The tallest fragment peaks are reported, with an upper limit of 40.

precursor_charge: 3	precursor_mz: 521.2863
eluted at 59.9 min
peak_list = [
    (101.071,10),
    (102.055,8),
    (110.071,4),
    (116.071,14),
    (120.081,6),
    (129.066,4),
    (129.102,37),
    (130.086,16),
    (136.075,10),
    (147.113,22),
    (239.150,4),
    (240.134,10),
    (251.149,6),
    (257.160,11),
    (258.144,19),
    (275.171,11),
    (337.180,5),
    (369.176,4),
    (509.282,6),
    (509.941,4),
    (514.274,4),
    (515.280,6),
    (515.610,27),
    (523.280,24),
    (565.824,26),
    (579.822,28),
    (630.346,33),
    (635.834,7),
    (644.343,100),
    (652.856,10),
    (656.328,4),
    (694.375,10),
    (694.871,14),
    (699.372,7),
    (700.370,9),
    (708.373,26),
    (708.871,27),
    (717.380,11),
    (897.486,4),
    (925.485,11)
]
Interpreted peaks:
101.071 → Q immonium
102.055 → E immonium
129.102 → y1-H2O
130.086 → y1-NH3
147.113 → y1
257.160 → y2-H2O
258.144 → y2-NH3
275.171 → y2
337.180 → b5++
514.274 → b9-H2O++
515.280 → precursor-H2O+++
515.610 → precursor-NH3+++
523.280 → b9++
579.822 → b10++
635.834 → b11-NH3++
644.343 → b11++
656.328 → b5-NH3
694.375 → y12-H2O++
694.871 → y12-H2O++ 13C
699.372 → b12-H2O++
708.373 → b12++
708.871 → b12++ 13C
Likeliest peptide: RSSWRVVSSIEQK, very likely
Mods: none; Chemical formula: C67H112N22O21; Precursor error: -0.1 ppm; Explained intensity: 71%; Cleavages seen: 5 of 12; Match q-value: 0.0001; Taxon: Homo sapiens; Neutral mass: 1560.837 Da; Order taken from the database: R1-R5, V6-S9

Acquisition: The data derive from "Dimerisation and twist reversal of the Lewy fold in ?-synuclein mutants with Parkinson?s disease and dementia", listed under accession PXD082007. Organism(s): Homo sapiens. Conditions of this sample: material: brain; extract: sarkosyl-insoluble fraction; clinical group: Parkinson's disease; method: label-free LC-MS/MS, Q Exactive Plus. The enzyme used for digestion was trypsin. The technique used to fragment the peptides was HCD.